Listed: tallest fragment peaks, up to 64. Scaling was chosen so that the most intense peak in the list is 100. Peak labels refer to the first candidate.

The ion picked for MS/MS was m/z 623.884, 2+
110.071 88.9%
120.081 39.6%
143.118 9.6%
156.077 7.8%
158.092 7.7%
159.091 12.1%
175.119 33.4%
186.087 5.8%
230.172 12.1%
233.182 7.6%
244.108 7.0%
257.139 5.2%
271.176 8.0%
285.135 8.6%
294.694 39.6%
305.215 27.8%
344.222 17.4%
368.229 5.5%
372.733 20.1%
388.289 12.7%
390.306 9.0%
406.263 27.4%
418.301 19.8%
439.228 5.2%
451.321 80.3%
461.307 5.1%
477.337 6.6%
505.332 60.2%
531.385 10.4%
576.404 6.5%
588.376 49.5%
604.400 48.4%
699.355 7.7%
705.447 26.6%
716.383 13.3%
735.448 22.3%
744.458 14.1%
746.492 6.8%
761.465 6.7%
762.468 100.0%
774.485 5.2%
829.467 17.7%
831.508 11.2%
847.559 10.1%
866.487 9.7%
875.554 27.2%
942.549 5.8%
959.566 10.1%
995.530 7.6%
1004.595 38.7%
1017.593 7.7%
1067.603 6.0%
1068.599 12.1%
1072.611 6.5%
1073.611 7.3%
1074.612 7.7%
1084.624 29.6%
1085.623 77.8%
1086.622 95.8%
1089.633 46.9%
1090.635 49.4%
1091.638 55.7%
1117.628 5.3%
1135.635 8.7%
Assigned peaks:
175.119,y1
305.215,tag ion
418.301,b1
829.467,y7
716.383,y6
159.091,W immonium
831.508,b5
531.385,b2
959.566,b6
390.306,a1
271.176,y2-NH3
158.092,y1-NH3
699.355,y6-NH3
746.492,a4
942.549,b6-NH3
774.485,b4
Proposed sequence: [TMTpro]-LIGWGQIR (prob. 90%)
PTMs: a TMTpro tag on the N-terminus | Molecular formula: C52[13C]7H96N14[15N]2O13 | Intensity explained: 14% | Backbone bonds with an ion: 6 of 7 | Measured neutral mass: 1245.753 Da | Order not shown by the fragments: G3-W4
Likely interfering peptide: [TMTpro]-TVVTGIEMFHK[TMTpro], 3+, precursor 624.03. Ions: y1 451.321, b2 505.332, y2 588.376, b3 604.400, b4 705.447, y3 735.448, b5 762.468, y4 866.487, b6 875.554, y5 995.530, b7 1004.595, b8 1135.635

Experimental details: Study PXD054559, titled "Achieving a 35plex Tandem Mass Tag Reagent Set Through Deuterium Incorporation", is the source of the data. Organism: Homo sapiens. The sample was digested using trypsin. Fragmentation was carried out by HCD.